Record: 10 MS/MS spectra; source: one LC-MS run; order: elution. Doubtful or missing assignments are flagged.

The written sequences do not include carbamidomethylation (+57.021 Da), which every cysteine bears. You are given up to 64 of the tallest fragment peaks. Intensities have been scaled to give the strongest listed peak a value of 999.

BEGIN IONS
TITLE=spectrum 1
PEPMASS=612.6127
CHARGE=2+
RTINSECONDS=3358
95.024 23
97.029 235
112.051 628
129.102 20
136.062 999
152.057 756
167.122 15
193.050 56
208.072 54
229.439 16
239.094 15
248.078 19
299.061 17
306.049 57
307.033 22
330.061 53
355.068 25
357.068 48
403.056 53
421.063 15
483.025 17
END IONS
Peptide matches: not identified

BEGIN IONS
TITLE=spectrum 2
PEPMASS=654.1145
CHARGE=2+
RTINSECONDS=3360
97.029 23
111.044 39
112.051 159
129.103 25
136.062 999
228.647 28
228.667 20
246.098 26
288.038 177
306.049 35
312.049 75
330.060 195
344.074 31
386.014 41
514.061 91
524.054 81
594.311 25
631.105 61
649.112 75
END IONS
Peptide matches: not identified

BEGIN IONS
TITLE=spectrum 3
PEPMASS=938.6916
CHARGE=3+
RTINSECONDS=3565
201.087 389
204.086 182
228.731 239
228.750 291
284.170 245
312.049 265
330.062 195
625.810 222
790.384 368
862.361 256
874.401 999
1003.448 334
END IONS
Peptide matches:
  AELNGHVS[Phospho]PSNS[Phospho]DDNNESSSNSQHK	30%
  AELNGHVS[Phospho]PS[Phospho]NSDDNNESSSNSQHK	25%
Annotated peaks (best match): b2 at 201.087, y2 at 284.170, b8-H3PO4 at 790.384, y8 at 874.401, y9 at 1003.448

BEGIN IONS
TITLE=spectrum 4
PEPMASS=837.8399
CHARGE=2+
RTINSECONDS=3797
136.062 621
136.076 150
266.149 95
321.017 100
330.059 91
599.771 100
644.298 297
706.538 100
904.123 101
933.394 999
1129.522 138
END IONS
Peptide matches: none found

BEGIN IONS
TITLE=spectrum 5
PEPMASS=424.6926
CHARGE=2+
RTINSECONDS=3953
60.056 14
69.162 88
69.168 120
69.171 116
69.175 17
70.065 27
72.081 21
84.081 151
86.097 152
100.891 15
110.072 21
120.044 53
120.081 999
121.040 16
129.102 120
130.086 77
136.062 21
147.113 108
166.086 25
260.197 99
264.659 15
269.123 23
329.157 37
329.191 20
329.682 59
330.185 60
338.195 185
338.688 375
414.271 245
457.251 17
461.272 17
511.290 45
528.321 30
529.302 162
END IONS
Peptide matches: unidentified

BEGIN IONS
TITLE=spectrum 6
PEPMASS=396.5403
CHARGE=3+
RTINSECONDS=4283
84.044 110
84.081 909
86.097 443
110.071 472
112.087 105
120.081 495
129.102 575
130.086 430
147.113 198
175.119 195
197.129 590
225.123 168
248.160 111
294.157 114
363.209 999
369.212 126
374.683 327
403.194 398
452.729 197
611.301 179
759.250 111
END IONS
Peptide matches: not identified

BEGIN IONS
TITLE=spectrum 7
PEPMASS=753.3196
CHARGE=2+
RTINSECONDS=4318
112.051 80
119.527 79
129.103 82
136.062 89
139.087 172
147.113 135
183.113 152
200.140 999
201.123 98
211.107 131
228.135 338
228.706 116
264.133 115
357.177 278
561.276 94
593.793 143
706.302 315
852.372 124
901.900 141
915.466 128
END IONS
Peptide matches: unknown

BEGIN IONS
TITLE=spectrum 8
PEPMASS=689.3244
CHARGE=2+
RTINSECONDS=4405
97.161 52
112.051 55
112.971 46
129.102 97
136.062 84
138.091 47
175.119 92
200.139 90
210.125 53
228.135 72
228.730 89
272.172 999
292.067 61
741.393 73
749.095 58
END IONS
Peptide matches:
  QVLES[Phospho]PVASDPR	90%
Annotated peaks: y1 at 175.119, a2 at 200.139, b2-H2O at 210.125, b2 at 228.135, y2 at 272.172, y7 at 741.393

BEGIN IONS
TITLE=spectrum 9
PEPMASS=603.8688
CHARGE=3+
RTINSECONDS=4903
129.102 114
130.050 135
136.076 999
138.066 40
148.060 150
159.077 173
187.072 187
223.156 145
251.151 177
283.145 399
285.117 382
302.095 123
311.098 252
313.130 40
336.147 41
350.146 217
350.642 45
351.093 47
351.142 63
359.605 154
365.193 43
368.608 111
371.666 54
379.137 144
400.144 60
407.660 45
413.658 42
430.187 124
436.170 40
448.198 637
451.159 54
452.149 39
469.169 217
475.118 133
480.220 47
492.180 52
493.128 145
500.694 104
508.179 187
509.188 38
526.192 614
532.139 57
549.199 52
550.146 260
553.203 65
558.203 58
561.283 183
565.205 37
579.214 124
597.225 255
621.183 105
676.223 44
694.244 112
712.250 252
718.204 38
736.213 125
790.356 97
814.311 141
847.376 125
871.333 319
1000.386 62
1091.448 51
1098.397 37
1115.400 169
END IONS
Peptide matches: unassigned

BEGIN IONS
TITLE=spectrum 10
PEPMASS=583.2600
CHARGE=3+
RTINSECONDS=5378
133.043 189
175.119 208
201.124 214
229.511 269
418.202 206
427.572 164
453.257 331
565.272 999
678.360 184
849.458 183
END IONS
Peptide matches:
  RNT[Phospho]VSEDTSLFQDR	60%
  RNTVS[Phospho]EDTSLFQDR	15%
  RNTVSEDT[Phospho]SLFQDR	5%
  RNTVSEDTS[Phospho]LFQDR	5%
Annotated peaks (best match): y1 at 175.119, int SL at 201.124, y3 at 418.202, b4-H3PO4 at 453.257, y4 at 565.272, y5 at 678.360

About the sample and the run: Species of origin: Caenorhabditis elegans. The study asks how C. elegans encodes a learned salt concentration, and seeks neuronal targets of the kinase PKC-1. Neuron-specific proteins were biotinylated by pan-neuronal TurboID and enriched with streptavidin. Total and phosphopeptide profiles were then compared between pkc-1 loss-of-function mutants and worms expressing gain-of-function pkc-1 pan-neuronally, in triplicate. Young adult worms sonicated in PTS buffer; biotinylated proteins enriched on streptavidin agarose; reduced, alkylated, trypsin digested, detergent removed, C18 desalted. Sample details: material: whole animals, neuronal proteins labelled by TurboID; genotype: pkc-1(nj3) loss of function; pan-neuronal TurboID; time: young adult; extract: streptavidin-enriched proteins, phosphopeptides. Digestion was done with trypsin. Spectra from Q Exactive HF, fragmentation method HCD.